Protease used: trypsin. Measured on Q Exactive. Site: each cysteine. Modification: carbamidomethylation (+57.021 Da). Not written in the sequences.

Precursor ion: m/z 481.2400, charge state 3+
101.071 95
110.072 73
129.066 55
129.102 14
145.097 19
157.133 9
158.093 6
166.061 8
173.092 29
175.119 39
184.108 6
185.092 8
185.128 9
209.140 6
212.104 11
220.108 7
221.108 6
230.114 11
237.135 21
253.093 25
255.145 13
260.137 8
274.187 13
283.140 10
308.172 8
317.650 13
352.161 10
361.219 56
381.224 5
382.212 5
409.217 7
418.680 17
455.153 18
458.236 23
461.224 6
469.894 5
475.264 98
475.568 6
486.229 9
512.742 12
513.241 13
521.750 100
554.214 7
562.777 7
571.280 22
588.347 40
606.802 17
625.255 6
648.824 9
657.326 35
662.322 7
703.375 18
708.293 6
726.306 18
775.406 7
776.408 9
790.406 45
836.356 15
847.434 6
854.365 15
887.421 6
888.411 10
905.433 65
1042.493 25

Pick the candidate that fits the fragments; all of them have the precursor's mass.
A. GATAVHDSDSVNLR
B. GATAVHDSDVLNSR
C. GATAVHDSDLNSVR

Chosen: C (GATAVHDSDLNSVR).

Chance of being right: 0.99
Matched peaks:
| m/z | ion |
|---|---|
| 521.75 | y9++ |
| 475.26 | y4+ |
| 101.07 | a2+ |
| 110.07 | imm. H |
| 905.43 | y8+ |
| 361.22 | y3+ |
| 129.07 | b2+ |
| 790.41 | y7+ |
| 588.35 | y5+ |
| 175.12 | y1+ |
| 657.33 | y12++ |
| 173.09 | AT internal |
| 253.09 | HD internal |
| 1042.49 | y9+ |
| 458.24 | y4-NH3+ |
| 571.28 | y10++ |
| 237.14 | VH internal |
| 145.10 | AT-CO internal |
| 703.38 | y6+ |
| 455.15 | HDSD internal |
| 418.68 | b9-H2O++ |
| 606.80 | y11++ |
| 854.37 | b9+ |
| 836.36 | b9-H2O+ |
| 317.65 | b7-H2O++ |
| 274.19 | y2+ |
| 513.24 | y9-NH3++ |
| 512.74 | y9-H2O++ |
| 230.11 | b3+ |
| 212.10 | b3-H2O+ |
| 283.14 | b4-H2O+ |
| 888.41 | y8-NH3+ |
| 352.16 | VHD internal |
| 260.14 | b6-H2O++ |
| 308.17 | AVH internal |
| 409.22 | TAVH internal |
| 887.42 | y8-H2O+ |
| 475.57 | precursor-NH3+++ |
| 209.14 | VH-CO internal |
| 158.09 | y1-NH3+ |
| 382.21 | b5-H2O+ |